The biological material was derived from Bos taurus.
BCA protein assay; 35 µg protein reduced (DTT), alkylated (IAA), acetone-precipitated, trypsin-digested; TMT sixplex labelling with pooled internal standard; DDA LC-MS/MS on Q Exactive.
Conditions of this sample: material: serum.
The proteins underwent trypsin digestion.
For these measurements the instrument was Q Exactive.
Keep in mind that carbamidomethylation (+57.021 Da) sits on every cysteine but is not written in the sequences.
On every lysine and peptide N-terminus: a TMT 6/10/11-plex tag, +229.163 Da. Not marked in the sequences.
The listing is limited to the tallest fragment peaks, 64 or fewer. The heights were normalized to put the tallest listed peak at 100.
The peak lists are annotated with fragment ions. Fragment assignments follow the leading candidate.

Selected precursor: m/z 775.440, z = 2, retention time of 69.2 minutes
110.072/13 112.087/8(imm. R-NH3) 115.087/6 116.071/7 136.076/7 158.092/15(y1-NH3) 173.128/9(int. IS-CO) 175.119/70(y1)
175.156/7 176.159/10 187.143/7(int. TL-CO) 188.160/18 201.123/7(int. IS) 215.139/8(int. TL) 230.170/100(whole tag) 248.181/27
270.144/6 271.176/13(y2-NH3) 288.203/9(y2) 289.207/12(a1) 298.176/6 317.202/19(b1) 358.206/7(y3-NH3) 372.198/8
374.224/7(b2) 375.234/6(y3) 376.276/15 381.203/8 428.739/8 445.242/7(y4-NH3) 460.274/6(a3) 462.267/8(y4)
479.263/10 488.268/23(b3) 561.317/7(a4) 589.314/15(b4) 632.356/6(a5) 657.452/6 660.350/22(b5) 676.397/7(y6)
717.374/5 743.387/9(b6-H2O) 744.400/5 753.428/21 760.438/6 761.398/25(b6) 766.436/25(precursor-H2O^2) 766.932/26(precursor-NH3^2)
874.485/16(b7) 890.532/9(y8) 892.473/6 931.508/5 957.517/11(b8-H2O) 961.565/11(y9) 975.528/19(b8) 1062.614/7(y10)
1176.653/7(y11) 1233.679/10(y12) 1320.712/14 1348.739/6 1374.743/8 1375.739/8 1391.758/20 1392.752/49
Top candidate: SGNTATLTISSLR
How sure: 99%
Explained intensity: 65%
Cleavages seen: 12 of 12
Measured neutral mass: 1548.865 Da